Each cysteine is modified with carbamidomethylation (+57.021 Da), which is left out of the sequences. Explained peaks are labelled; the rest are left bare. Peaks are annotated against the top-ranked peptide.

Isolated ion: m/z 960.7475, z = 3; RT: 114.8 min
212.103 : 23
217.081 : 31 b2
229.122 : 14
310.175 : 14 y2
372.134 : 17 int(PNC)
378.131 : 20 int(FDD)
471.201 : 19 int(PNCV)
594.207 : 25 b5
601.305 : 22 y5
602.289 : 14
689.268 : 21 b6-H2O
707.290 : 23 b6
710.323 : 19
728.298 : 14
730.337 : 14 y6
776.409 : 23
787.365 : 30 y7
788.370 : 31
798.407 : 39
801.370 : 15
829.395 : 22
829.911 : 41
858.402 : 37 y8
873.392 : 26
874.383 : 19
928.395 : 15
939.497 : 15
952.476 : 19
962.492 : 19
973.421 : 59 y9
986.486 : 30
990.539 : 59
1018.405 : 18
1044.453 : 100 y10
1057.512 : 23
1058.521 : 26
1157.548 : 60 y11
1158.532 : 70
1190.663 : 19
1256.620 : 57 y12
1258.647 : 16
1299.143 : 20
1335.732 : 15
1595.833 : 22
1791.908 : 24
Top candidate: SEFDDIDMSNPNCVVIADAGEGFSYK, good
Elemental formula: C123H182N30O46S2; Theoretical neutral mass: 2879.2266 Da; Precursor error: -2.1 ppm; Matched intensity: 44%; Bonds covered: 12 of 25; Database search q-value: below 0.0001; Source protein: Phospholysine phosphohistidine inorganic pyrophosphate phosphatase (Lhpp, A0A8C2MTG4); Position in protein: 108-133; Protein's organism: Cricetulus griseus; Precursor neutral mass: 2879.221 Da; Order taken from the database: S1-E2, F3-D5, D7-V14, G22-S24, Y25-K26

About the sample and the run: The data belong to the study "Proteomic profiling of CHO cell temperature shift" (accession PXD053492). Sample source (organism): Cricetulus griseus. Conditions of this sample: strain: CHO-K1 (monoclonal antibody producing); material: cells; medium: SFM-II; treatment: 37 °C (no shift). Enzyme: trypsin. Mass spectrometer Orbitrap Eclipse, fragmentation HCD.